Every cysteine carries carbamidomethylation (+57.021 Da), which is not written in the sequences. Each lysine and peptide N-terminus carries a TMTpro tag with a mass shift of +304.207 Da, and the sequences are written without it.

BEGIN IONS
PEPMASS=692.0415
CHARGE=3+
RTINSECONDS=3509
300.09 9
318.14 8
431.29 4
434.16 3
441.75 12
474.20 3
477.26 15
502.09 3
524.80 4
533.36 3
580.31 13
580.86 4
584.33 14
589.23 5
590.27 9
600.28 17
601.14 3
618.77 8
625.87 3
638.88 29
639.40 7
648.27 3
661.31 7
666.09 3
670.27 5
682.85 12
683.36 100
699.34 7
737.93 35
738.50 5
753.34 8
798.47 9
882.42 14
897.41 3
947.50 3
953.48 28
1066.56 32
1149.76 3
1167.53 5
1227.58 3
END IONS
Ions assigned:
* 580.31 = b8-H2O 2+
* 589.23 = b8 2+
* 600.28 = y6
* 601.14 = y6 13C
* 638.88 = b9 2+
* 699.34 = y7
* 737.93 = b11 2+
* 798.47 = y8
* 897.41 = y9
* 947.50 = b6
Best match: QGETQVTEVVVPAGAER
ID confidence: 0.90
Theoretical neutral mass: 2073.1027 Da; Protein match: Outer membrane stress sensor protease DegS (KY5_2774, A0A291Q840); Protein positions: 940-956; Protein's organism: Streptomyces formicae; Precursor neutral mass: 2073.103 Da; Stretches of unproven order: Q1-V6, T7-E8, P12-R17

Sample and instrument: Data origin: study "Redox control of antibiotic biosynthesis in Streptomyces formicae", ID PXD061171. Organism(s): Streptomyces formicae. Sample details: material: whole-cell biomass; medium: SFM agar; time: 5 days growth. Proteins were proteolysed with trypsin. Mass spectrometer Orbitrap Eclipse, fragmentation CID. Expect fragment mass errors of up to 0.5 m/z.